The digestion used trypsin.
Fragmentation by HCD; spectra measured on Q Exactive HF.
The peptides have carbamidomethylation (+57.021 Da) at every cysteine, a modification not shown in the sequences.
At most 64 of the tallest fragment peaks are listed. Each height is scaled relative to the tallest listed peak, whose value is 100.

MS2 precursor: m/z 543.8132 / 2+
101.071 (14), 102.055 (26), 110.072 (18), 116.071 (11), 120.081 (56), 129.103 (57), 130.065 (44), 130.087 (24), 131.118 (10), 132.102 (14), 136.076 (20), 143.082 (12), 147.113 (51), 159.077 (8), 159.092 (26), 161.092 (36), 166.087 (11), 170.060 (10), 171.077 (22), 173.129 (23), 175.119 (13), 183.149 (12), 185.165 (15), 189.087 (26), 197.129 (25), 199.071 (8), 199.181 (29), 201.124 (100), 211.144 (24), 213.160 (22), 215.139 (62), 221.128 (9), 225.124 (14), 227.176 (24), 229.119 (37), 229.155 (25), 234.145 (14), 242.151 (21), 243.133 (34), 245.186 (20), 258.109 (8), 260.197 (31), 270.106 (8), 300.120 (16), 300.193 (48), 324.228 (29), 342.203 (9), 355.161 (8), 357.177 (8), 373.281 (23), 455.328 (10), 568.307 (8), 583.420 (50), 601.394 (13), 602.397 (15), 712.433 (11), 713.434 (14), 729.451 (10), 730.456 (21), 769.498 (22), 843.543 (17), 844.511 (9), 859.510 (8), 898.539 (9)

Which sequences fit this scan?
TSEWPLLLK (confidence 99%)

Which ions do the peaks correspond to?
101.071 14 ?
102.055 26 Imm-E
110.072 18 ?
116.071 11 ?
120.081 56 ?
129.103 57 y1-H2O
130.065 44 ?
130.087 24 y1-NH3
131.118 10 ?
132.102 14 ?
136.076 20 ?
143.082 12 ?
147.113 51 y1
159.077 8 ?
159.092 26 Imm-W
161.092 36 a2
166.087 11 ?
170.060 10 ?
171.077 22 b2-H2O
173.129 23 ?
175.119 13 ?
183.149 12 ?
185.165 15 ?
189.087 26 b2
197.129 25 ?
199.071 8 ?
199.181 29 ?
201.124 100 ?
211.144 24 ?
213.160 22 ?
215.139 62 ?
221.128 9 ?
225.124 14 ?
227.176 24 ?
229.119 37 ?
229.155 25 ?
234.145 14 ?
242.151 21 ?
243.133 34 ?
245.186 20 ?
258.109 8 ?
260.197 31 y2
270.106 8 ?
300.120 16 b3-H2O
300.193 48 ?
324.228 29 internal PLL
342.203 9 ?
355.161 8 ?
357.177 8 ?
373.281 23 y3
455.328 10 ?
568.307 8 ?
583.420 50 y5
601.394 13 ?
602.397 15 ?
712.433 11 ?
713.434 14 ?
729.451 10 ?
730.456 21 ?
769.498 22 y6
843.543 17 ?
844.511 9 ?
859.510 8 ?
898.539 9 y7

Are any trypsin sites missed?
Missed cleavages: none.

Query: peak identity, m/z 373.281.
m/z 373.281 corresponds to y3, i.e. the last 3 residues (LLK), charge 1+.